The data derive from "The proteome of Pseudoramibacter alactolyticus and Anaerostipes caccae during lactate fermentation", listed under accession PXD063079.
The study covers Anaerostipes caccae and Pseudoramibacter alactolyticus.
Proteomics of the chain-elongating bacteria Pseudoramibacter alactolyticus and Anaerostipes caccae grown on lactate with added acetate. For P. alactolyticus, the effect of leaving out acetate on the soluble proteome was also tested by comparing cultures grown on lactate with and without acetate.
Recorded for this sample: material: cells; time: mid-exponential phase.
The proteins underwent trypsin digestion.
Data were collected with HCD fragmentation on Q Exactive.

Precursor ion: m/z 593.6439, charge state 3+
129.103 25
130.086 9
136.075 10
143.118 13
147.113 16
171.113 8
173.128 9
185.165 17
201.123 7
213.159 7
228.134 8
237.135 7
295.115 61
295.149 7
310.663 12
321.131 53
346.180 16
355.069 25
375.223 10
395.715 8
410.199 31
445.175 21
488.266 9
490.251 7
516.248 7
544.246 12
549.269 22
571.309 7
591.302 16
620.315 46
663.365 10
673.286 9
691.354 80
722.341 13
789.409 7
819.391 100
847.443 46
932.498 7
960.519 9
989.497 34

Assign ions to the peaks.
  147.113 y1 +K
  375.223 y3 +VE
  490.251 y4 +D
  591.302 y5 +T
  722.341 y6 +M
  819.391 y7 +P
  410.199 y7²⁺
  989.497 y9 +GL
  237.135 b2 +HV
  620.315 b7
  310.663 b7²⁺
  691.354 b8 +A
  346.180 b8²⁺
  395.715 b9²⁺ +V
  847.443 b10 +G
  960.519 b11 +L
  129.103 y1-H2O
  130.086 y1-NH3
  143.118 AV-CO internal
  171.113 AV internal
  228.134 AVG internal
  445.175 PMTD internal
  544.246 PMTDV internal
  673.286 PMTDVE internal

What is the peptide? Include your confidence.
HVSPAGAAVGLPMTDVEK
Confidence: 0.99

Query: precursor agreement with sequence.
Computed m/z 593.6417, giving +3.7 ppm error.

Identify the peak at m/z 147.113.
m/z 147.113, ion y1, the last residue (K), charge 1+.

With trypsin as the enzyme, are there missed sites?
None present.